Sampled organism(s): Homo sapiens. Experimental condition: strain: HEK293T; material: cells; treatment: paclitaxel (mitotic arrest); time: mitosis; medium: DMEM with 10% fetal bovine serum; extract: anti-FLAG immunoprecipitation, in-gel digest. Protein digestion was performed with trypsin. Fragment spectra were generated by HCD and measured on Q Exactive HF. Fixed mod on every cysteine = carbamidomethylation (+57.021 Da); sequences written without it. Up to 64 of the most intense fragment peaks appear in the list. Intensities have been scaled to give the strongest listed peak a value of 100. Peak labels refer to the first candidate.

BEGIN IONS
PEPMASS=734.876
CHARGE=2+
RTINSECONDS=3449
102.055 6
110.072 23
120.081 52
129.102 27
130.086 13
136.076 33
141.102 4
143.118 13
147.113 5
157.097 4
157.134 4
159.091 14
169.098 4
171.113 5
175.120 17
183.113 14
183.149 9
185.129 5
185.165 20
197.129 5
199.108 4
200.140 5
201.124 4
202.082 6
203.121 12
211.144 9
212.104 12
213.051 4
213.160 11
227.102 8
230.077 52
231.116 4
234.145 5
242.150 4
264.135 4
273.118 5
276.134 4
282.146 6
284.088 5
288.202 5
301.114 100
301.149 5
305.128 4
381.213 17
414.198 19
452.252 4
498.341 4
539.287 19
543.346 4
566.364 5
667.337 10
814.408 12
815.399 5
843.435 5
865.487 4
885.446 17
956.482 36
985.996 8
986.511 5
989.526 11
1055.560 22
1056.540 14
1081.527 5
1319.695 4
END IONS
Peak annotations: 175.120 y(1)+ | 956.482 y(7)+ | 1055.560 y(8)+ | 242.150 b(2)+ | 414.198 b(4)+ | 282.146 b(3)-NH3+ | 102.055 immonium E | 120.081 immonium F
Proposed peptides:
1. QLGDVFTEEKFR [0.90]
Modified residues: none
Elemental formula: C66H101N17O21
Share of listed intensity explained: 21%
Cleavages seen: 4 of 11
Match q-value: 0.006
Organism: Homo sapiens
Neutral mass: 1467.737 Da